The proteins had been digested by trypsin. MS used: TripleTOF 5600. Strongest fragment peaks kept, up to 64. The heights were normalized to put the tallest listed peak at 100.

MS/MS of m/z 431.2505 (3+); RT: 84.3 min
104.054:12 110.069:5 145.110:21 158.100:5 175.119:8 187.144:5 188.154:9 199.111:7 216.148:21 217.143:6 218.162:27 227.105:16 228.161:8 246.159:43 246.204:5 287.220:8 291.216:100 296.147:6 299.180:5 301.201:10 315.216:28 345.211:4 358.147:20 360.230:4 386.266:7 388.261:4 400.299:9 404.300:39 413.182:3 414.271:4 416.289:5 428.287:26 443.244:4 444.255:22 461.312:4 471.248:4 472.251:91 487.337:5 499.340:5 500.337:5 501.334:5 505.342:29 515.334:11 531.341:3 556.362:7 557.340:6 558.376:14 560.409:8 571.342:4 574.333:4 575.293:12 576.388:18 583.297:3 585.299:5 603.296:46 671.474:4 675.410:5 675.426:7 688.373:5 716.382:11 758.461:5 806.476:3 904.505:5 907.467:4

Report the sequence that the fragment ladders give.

The precursor ion (m/z 431.2505, charge 3+) has a neutral mass of 1290.730 Da.

y-ion series, C-terminus onward, starting at 19.018 (water plus a proton):
y1 291.216: +272.198 = K(+144.10)
y2 404.300: +113.084 = L/I
y3 505.342: +101.042 = T
y4 576.388: +71.046 = A
Going from the last y ion to the whole peptide (MH+): 715.35 = a stretch of undetermined residues

b series, N-terminal residue first, counted from a proton (1.007):
b1 246.159: +245.152 = T with the terminal +144.10
b3 472.251: +226.092 = possibly E + P
b4 603.296: +131.045 = M
b5 716.382: +113.086 = L/I

Combined: [+144.1021]-T<gap 226.092>MLATLK[+144.1021]. These steps give only the mass of each gap. L stands for leucine or isoleucine, which have the same mass.

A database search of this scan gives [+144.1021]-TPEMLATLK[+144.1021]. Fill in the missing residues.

Gap 226.092 -> PE (226.095)
Its calculated mass is 1290.746 Da, and the precursor gives 1290.730.

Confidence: very strong
Annotated peaks:
291.216	y1
472.251	b3
603.296	b4
246.159	b1
404.300	y2
505.342	y3
315.216	a2
218.162	a1
444.255	a3
145.110	tag ion
358.147	int. PEM
576.388	y4
227.105	int. PE
558.376	y4-18
104.054	imm. M
716.382	b5
487.337	y3-18